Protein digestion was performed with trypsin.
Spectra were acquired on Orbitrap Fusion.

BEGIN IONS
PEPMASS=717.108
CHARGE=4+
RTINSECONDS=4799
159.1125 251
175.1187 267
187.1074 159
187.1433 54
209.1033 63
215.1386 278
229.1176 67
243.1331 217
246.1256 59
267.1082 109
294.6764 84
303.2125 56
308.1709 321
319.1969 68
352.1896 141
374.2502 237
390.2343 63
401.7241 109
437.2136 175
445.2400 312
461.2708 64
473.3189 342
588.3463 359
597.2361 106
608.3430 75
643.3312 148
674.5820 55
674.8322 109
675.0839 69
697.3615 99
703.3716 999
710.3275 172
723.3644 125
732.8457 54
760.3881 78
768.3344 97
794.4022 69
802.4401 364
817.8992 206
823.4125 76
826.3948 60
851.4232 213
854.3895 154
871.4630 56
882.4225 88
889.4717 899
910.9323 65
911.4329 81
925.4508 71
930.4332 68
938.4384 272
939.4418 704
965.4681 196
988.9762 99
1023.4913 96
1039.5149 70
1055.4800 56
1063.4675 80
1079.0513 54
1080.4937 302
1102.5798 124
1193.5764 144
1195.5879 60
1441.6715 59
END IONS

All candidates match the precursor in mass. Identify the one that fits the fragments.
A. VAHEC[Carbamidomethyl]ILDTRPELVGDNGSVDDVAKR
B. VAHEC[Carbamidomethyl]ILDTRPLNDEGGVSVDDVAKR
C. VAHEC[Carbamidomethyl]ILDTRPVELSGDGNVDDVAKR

VAHEC[Carbamidomethyl]ILDTRPLNDEGGVSVDDVAKR, choice B. Matches (b and y ions) = 21 for A, 26 for B and 18 for C.

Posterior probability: 0.99
Peak annotations: 159.1125 int VS-CO, 175.1187 y1, 187.1074 int VS, 209.1033 int AH, 229.1176 int LD, 267.1082 int HE, 294.6764 y5++, 303.2125 y2, 308.1709 b3, 352.1896 y6++, 374.2502 y3, 401.7241 y7++, 437.2136 b4, 445.2400 y8++, 473.3189 y4, 588.3463 y5, 643.3312 y18+++, 674.5820 y24++++, 674.8322 y24++++ 13C, 675.0839 y24++++ 13C2, 703.3716 y6, 710.3275 b6, 760.3881 b13++, 802.4401 y7, 817.8992 b14++, 823.4125 b7, 871.4630 y8-H2O, 882.4225 b15++, 889.4717 y8, 910.9323 b16++, 911.4329 b16++ 13C, 930.4332 b17-H2O++, 938.4384 b8, 939.4418 b17++, 988.9762 b18++, 1023.4913 b19-H2O++, 1102.5798 y11, 1195.5879 b10